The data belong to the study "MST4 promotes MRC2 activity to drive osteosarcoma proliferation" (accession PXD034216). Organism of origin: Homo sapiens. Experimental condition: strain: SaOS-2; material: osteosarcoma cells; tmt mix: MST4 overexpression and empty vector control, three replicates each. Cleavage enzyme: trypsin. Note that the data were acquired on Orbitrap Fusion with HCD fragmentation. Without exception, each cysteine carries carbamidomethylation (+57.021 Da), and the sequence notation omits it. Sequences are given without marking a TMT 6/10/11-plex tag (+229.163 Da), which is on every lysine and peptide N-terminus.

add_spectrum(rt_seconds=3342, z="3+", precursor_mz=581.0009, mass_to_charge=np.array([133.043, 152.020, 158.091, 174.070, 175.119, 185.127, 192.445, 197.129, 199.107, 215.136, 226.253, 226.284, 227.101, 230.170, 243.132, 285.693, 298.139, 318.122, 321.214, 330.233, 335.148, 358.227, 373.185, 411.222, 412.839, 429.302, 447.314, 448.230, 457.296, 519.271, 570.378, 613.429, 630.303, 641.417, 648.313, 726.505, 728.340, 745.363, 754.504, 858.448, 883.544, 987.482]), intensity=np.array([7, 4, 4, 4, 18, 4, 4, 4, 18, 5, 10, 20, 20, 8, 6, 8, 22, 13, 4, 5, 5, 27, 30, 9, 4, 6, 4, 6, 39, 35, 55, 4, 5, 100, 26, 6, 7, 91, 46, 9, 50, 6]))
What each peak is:
175.12,y1 +R
335.15,y2 +C
448.23,y3 +L
519.27,y4 +A
648.31,y5 +E
745.36,y6 +P
373.19,y6²⁺
858.45,y7 +L
987.48,y8 +E
358.23,b1 +Q
457.30,b2 +V
570.38,b3 +L
641.42,b4 +A
754.50,b5 +L
883.54,b6 +E
158.09,y1-NH3
318.12,y2-NH3
630.30,y5-H2O
728.34,y6-NH3
330.23,a1
429.30,a2
726.51,a5
185.13,int LA
199.11,int PE-CO
227.10,int PE
243.13,int LE
298.14,int PEA
411.22,int LPEA
133.04,Imm-C(cam)
230.17,tag ion
Possible identities:
  QVLALELPEALCR (99%)
PTMs: only the fixed ones
Formula: C74[13C]4H134N19[15N]O22S
Monoisotopic mass: 1739.9807 Da
Error: +0.1 ppm
Share of listed intensity explained: 90%
Bond coverage: 12 of 12
Protein match: Peptide deformylase, mitochondrial (PDF, Q9HBH1)
Taxon: Homo sapiens
Order taken from the database: none